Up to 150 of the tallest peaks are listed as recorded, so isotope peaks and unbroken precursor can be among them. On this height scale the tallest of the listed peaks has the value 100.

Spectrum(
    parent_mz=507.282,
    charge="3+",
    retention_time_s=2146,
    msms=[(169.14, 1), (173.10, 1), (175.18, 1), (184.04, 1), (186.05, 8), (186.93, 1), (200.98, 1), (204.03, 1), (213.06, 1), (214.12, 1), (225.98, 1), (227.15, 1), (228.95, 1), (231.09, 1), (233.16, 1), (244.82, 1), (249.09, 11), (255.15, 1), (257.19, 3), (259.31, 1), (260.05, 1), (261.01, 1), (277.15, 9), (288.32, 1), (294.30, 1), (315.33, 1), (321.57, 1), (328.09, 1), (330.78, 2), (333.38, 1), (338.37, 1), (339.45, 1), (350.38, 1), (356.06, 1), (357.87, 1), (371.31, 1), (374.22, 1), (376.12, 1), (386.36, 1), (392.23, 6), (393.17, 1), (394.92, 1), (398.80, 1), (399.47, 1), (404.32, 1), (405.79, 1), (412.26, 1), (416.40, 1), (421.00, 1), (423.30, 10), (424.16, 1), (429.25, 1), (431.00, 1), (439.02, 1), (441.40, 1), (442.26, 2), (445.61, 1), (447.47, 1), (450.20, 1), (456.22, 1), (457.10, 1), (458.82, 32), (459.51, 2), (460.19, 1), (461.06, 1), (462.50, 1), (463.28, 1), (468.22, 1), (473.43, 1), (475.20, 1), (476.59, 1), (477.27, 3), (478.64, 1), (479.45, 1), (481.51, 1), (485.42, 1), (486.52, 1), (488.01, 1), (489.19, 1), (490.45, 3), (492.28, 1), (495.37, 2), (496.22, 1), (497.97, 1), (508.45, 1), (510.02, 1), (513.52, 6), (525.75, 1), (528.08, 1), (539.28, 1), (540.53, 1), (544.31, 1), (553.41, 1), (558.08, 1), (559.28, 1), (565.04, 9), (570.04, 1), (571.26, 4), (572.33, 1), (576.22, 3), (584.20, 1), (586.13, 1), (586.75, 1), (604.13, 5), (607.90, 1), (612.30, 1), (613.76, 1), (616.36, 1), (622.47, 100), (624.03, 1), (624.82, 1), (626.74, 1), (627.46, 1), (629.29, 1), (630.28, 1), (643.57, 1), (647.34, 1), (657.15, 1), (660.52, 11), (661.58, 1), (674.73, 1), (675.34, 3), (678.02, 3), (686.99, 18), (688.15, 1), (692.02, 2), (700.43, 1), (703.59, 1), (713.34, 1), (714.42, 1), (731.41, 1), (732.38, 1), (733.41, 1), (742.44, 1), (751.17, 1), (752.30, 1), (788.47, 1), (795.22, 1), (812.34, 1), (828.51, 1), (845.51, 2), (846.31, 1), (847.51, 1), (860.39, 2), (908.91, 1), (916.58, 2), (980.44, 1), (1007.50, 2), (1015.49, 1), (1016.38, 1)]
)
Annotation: 249.09 [a2], 257.19 [y4^2+], 277.15 [b2], 392.23 [b3], 393.17 [b3 M+1], 423.30 [y7^2+], 458.82 [y8^2+], 477.27 [a4], 513.52 [y4], 565.04 [y10^2+], 576.22 [a5], 604.13 [b5], 622.47 [y11^2+], 660.52 [y5], 661.58 [y5 M+1], 675.34 [b6], 678.02 [y12-H2O^2+], 686.99 [y12^2+]
Match: FEDLVAGKFPQLR (confidence 99%)
PTMs: none
Share of listed intensity explained: 76%
Cleavages seen: 7 of 12
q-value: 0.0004
Protein match: Iron-containing alcohol dehydrogenase (FXB42_01820, A0A5D0WWM4)
Protein positions: 115-127
Precursor neutral mass: 1518.824 Da
Residues the ladder does not order: L4-V5, G7-K8, P10-R13

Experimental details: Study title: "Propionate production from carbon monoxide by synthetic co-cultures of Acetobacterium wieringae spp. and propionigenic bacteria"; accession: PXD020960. Species listed for the study: Acetobacterium wieringae and Anaerotignum neopropionicum DSM 3847. Proteins were digested with trypsin. Peptides were fragmented with CID and the spectra were recorded on LTQ Orbitrap. Fragment m/z values are accurate only to about 0.5.